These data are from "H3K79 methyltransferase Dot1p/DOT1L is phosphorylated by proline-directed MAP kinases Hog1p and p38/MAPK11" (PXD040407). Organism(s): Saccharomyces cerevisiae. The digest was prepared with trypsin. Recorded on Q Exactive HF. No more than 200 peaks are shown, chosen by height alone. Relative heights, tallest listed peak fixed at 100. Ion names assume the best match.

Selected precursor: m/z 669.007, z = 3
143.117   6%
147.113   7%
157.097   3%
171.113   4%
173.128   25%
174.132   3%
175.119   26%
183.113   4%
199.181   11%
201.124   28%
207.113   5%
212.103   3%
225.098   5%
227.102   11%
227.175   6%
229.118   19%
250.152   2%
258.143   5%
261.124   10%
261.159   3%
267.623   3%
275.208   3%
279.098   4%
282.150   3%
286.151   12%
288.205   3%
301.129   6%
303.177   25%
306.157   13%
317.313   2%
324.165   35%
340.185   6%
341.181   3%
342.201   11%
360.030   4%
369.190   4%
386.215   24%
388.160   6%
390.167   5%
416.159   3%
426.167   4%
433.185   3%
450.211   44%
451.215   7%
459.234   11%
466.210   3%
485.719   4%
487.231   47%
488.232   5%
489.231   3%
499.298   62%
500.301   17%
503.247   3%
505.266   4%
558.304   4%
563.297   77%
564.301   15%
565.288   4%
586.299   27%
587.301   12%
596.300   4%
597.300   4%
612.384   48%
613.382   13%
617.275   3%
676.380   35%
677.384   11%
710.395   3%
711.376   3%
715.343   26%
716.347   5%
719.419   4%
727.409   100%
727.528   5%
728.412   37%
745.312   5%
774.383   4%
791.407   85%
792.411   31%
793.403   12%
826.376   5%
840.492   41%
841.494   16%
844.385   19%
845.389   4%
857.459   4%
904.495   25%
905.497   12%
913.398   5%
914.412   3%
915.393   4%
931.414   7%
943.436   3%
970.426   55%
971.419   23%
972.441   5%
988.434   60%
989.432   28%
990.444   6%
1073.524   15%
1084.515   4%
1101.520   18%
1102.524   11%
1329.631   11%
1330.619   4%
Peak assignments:
175.12	y1+ +R
303.18	y2+ +Q
450.21	y3+ +M[Oxidation]
563.30	y4+ +L
282.15	y4++
676.38	y5+ +I
791.41	y6+ +D
904.50	y7+ +L
324.17	b3+ +VSH
487.23	b4+ +Y
586.30	b5+ +V
715.34	b6+ +E
844.39	b7+ +E
931.41	b8+ +S
466.21	b8++
988.43	b9+ +G
1101.52	b10+ +L
1329.63	b12+ +LD
286.15	y2-NH3+
386.22	y3-CH4SO+
433.19	y3-NH3+
499.30	y4-CH4SO+
250.15	y4-CH4SO++
612.38	y5-CH4SO+
727.41	y6-CH4SO+
774.38	y6-NH3+
840.49	y7-CH4SO+
306.16	b3-H2O+
826.38	b7-H2O+
913.40	b8-H2O+
970.43	b9-H2O+
485.72	b9-H2O++
459.23	a4+
558.30	a5+
1073.52	a10+
143.12	int(GL-CO)
171.11	int(GL)
199.18	int(LL-CO)
201.12	int(VE-CO)
225.10	int(SH)
227.18	int(LL)
229.12	int(VE)
258.14	int(SGL)
261.12	int(LM[Oxidation])
301.13	int(HY)
342.20	int(LLD)
388.16	int(SHY)
451.22	y3+ iso1
488.23	b4+ iso1
489.23	b4+ iso2
500.30	y4-CH4SO+ iso1
564.30	y4+ iso1
587.30	b5+ iso1
613.38	y5-CH4SO+ iso1
677.38	y5+ iso1
716.35	b6+ iso1
728.41	y6-CH4SO+ iso1
792.41	y6+ iso1
841.49	y7-CH4SO+ iso1
845.39	b7+ iso1
905.50	y7+ iso1
989.43	b9+ iso1
1102.52	b10+ iso1
Candidates, best first:
* VSHYVEESGLLDILM[Oxidation]QR 99%
Mods: oxidation on M15; Theoretical neutral mass: 2003.9986 Da; Share of listed intensity explained: 86%; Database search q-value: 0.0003; Species: Saccharomyces cerevisiae; Measured neutral mass: 2003.999 Da; Order not fixed by the main ion series: V1-H3